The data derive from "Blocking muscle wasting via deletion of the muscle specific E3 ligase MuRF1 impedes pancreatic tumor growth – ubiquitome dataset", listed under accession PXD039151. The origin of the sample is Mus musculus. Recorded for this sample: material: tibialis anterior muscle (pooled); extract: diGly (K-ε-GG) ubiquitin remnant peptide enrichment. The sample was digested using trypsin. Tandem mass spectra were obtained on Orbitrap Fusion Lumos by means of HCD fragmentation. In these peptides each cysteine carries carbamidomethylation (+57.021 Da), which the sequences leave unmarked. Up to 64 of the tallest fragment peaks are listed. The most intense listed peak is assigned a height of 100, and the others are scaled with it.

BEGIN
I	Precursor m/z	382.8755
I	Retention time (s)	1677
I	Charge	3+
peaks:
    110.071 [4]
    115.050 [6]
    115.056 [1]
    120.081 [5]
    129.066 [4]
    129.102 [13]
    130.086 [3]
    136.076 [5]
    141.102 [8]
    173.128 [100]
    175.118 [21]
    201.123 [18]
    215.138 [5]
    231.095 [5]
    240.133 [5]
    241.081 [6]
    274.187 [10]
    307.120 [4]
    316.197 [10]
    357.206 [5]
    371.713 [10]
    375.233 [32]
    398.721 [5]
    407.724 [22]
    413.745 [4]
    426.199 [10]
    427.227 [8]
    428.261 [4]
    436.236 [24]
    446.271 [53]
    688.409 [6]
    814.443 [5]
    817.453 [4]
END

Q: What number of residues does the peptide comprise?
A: Residue count: 9.

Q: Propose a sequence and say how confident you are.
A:
1. SLEEK(+114.04)ATVR (firm)

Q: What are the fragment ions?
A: 175.118 (y1), 274.187 (y2), 375.233 (y3), 446.271 (y4), 688.409 (y5), 817.453 (y6), 201.123 (b2), 428.261 (y4-H2O), 173.128 (a2)

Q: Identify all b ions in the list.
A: b2.

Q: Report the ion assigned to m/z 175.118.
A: m/z 175.118 is y1: the last residue (R), charge 1+.

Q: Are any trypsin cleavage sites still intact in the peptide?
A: No.

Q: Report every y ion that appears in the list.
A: y1, y2, y3, y4, y5 and y6.